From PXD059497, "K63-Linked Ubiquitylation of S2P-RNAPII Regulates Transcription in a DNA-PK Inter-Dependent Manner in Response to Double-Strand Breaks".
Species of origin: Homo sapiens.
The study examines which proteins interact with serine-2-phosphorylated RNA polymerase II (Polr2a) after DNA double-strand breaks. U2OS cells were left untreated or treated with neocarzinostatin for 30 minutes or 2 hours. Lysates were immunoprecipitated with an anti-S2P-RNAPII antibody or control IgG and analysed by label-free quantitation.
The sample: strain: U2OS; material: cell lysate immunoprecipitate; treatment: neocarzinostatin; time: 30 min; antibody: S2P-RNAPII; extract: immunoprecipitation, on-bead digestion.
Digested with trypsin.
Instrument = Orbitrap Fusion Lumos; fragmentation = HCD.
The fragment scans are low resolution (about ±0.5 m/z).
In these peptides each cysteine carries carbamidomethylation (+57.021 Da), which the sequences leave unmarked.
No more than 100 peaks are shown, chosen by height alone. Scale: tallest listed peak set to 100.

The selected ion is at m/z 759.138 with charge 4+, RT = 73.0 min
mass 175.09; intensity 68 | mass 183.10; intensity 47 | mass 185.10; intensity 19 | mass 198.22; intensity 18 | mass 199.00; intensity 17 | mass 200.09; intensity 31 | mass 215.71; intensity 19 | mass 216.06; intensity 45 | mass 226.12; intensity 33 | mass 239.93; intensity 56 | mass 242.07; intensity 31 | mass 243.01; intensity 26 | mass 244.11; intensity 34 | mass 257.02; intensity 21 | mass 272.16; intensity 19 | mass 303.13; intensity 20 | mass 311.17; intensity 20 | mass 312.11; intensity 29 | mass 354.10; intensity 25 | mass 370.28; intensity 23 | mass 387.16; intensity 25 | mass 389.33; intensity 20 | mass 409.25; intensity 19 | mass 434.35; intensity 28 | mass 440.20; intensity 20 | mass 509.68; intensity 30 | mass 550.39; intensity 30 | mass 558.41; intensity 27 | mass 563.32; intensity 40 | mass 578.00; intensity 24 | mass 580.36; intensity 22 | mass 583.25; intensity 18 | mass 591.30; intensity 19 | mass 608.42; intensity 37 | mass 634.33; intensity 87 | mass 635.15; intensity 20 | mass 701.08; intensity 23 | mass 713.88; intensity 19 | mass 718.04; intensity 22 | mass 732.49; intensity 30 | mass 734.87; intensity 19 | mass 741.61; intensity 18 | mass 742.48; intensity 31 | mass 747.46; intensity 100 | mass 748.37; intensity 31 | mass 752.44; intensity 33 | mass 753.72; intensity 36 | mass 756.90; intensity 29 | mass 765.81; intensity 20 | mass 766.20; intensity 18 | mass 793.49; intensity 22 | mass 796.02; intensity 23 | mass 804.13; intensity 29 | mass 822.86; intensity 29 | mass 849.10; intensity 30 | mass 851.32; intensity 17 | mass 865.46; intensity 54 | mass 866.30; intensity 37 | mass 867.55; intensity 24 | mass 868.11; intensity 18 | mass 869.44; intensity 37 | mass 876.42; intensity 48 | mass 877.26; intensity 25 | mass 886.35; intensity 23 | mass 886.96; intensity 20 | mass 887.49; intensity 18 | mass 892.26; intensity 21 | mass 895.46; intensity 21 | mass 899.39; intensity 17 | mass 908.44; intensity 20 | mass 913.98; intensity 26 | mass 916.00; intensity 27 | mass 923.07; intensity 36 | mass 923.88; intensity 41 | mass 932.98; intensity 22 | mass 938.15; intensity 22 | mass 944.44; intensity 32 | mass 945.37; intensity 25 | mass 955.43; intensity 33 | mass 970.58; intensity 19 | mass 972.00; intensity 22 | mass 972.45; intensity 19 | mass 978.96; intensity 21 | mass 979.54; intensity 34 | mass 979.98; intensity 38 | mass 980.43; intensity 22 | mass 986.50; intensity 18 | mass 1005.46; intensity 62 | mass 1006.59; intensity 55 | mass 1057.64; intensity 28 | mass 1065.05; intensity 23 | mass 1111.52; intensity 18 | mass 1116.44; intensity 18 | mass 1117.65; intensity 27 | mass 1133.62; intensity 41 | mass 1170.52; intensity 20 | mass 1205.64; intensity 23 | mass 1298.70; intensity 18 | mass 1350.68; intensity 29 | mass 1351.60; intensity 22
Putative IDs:
1. LIPGPLSPVARGGSNGGSNVGMEDGERPR(+0.98)R (0.15)
2. LIPGPLSPVARGGSNGGSNVGMEDGER(+0.98)PRR (0.05)
3. LIPGPLSPVARGGSN(+0.98)GGSNVGMEDGERPRR (0.05)
The fragments leave the site open.
Neutral mass: 3032.523 Da
What each peak is for the first candidate: 175.09 is y1; 591.30 is b6; 608.42 is b13++; 752.44 is y13++; 753.72 is y22+++; 765.81 is b17++; 869.44 is b27+++ or y7-NH3; 886.35 is y7; 916.00 is b20++; 944.44 is b21++